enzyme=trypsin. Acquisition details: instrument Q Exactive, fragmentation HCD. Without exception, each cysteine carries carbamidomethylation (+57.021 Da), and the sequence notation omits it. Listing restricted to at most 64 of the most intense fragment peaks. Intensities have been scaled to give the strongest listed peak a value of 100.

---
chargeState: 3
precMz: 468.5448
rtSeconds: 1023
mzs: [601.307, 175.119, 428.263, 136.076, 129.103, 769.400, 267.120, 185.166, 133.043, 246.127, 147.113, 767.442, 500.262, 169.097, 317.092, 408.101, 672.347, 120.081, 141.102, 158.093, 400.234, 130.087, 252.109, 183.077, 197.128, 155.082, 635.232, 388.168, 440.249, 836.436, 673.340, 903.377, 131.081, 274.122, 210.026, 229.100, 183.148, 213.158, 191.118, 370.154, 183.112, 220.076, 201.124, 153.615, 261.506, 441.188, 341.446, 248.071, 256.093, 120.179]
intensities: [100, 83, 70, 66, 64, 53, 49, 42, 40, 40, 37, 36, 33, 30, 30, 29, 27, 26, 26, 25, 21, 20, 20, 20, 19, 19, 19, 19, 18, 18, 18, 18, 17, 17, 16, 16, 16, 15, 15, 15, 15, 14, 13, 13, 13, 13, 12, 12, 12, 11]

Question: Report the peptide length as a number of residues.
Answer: It contains 12 residues.

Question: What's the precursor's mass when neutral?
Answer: 1402.613 Da, which is the difference m/z − 1.00728 multiplied by 3.

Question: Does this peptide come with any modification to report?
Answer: No reportable modification.

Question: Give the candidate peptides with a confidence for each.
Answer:
1. SCCLNPATSTHR 99%

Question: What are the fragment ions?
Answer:
| m/z | ion |
|---|---|
| 133.043 | C(cam) immonium |
| 158.093 | y(1)-NH3 |
| 175.119 | y(1) |
| 220.076 | a(2) |
| 248.071 | b(2) |
| 388.168 | internal CLN |
| 408.101 | b(3) |
| 500.262 | y(4) |
| 601.307 | y(5) |
| 635.232 | b(5) |
| 672.347 | y(6) |
| 769.400 | y(7) |

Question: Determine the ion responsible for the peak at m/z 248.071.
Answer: That peak, m/z 248.071, is b(2): the first 2 residues (SC), charge 1+.